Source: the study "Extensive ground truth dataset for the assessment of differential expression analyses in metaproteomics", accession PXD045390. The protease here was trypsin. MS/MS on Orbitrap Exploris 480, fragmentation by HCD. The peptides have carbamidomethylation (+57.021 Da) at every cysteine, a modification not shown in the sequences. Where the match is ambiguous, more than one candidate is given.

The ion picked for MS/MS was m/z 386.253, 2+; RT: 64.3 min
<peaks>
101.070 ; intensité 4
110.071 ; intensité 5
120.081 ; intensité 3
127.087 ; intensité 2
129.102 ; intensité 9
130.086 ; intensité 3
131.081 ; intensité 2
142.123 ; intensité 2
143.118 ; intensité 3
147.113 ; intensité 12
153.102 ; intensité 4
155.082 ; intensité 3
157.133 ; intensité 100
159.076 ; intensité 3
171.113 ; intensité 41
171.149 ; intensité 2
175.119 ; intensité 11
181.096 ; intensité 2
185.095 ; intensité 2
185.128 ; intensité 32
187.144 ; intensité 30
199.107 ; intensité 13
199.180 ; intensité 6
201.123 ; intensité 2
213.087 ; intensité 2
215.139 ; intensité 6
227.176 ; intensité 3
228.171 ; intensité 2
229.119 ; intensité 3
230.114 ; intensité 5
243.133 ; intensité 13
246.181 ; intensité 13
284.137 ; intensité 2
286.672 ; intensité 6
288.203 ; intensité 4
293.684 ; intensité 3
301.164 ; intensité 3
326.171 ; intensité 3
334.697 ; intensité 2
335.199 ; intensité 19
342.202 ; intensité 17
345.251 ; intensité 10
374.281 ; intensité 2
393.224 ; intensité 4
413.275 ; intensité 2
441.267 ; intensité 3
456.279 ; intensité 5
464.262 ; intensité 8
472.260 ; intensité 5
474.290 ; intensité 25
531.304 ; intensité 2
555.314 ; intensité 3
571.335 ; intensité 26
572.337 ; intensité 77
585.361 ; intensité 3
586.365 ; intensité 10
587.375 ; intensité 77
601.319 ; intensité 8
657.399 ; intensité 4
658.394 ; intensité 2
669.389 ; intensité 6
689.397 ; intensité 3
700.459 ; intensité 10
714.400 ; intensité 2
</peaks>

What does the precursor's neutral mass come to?
Evaluating 2 × (m/z − 1.00728) gives 770.491 Da.

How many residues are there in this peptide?
Peptide length = 7 residues.

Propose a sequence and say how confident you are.
ALIEVVK
Match confidence: 98%
Also possible: -

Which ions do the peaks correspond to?
y1-H2O at 129.102; y1-NH3 at 130.086; y1 at 147.113; a2 at 157.133; b2 at 185.128; int(LI-CO) at 199.180; int(EV-CO) at 201.123; int(LI) at 227.176; y2-H2O at 228.171; int(EV) at 229.119; int(IE) at 243.133; y2 at 246.181; int(IEV) at 342.202; y3 at 345.251; int(IEVV) at 441.267; y4-H2O at 456.279; y4 at 474.290; y5 at 587.375; y6 at 700.459
Probably co-isolated: TITGALHAFAR, 3+, precursor 386.55. Ions: y1 at 175.119; b2 at 215.139; y3 at 393.224; y4 at 464.262; y5 at 601.319; y6 at 714.400